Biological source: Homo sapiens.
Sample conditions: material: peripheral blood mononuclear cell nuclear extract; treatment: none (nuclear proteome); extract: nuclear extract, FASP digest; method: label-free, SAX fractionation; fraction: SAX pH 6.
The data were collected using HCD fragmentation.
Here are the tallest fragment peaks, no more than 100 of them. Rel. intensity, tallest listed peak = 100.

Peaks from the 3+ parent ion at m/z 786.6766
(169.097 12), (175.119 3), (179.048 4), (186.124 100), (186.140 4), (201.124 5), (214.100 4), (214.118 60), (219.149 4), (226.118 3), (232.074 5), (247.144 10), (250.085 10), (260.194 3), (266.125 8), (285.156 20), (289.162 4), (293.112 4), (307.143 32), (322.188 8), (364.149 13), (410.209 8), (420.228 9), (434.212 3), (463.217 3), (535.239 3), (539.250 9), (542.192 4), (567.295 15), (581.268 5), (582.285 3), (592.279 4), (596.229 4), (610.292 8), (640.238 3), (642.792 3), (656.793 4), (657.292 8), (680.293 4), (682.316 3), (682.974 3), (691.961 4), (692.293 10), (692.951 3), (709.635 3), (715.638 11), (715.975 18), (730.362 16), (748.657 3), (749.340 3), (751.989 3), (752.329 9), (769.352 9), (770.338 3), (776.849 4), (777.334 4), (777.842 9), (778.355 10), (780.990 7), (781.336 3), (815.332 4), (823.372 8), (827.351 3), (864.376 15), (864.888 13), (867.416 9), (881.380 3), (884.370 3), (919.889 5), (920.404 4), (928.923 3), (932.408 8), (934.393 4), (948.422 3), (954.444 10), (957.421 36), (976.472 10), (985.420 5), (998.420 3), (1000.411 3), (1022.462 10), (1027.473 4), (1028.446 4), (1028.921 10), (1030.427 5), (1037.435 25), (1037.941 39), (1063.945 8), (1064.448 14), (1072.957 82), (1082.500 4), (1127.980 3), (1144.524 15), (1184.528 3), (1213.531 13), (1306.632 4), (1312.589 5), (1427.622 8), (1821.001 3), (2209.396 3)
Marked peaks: y2 = 307.14, y3 = 420.23, y4 = 567.30, y5 = 730.36, y6 = 867.42, y6^2 = 434.21, y7 = 954.44, y8 = 1082.50, y9^2 = 592.28, y10 = 1312.59, y10^2 = 656.79, y11 = 1427.62, y12^2 = 778.36, y14^2 = 864.38, y15^2 = 928.92, y16^2 = 957.42, y17^2 = 1037.44, y17^3 = 691.96, y18^2 = 1072.96, y18^3 = 715.64, y19^3 = 748.66, b2 = 214.12, b3 = 285.16, y12-18^2 = 769.35, y13-17^2 = 827.35, y15-18^2 = 919.89, y15-17^2 = 920.40, y16-18^2 = 948.42, y17-17^2 = 1028.92, y18-18^2 = 1063.95, y18-17^2 = 1064.45, a2 = 186.12, parent-17^3 = 780.99, internal AC(+57.02) = 232.07, y17^3 isotope = 692.29, y18^3 isotope = 715.98, y17^2 isotope = 1037.94
Proposed peptides:
- NVAC(+57.02)GEGDKDETQSHYFLC(+57.02)K | 99%
Mods: carbamidomethylation on C4 and carbamidomethylation on C19
Chemical formula: C98H148N28O36S2
Explained intensity: 64%